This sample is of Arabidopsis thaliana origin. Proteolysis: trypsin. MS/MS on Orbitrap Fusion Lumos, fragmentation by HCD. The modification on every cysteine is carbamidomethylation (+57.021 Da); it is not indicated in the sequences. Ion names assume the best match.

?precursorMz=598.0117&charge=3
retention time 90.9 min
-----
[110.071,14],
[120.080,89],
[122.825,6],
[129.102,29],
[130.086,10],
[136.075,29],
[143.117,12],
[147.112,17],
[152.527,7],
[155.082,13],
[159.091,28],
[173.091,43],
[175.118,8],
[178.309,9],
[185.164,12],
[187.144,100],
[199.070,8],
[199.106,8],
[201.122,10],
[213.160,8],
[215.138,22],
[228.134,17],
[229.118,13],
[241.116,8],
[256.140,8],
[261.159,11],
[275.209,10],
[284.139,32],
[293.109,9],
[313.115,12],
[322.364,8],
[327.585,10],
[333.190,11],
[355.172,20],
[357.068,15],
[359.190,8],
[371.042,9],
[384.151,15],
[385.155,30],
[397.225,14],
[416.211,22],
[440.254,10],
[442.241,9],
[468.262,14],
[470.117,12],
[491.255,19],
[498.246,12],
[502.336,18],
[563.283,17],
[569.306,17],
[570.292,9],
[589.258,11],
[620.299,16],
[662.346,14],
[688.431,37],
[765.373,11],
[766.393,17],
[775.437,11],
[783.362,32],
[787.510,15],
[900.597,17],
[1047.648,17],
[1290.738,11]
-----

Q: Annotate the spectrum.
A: y1 +K 147.112; y2 +K 275.209; y5 +GAV 502.336; y7 +SV 688.431; y8 +V 787.510; y9 +L 900.597; y10 +F 1047.648; y12 +DQ 1290.738; b2 +TL 215.138; y1-H2O 129.102; y1-NH3 130.086; a2 187.144; int(VGA) 228.134; immonium F 120.080

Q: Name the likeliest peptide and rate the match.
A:
- TLSSLDQFLVSVGAVKK, 99%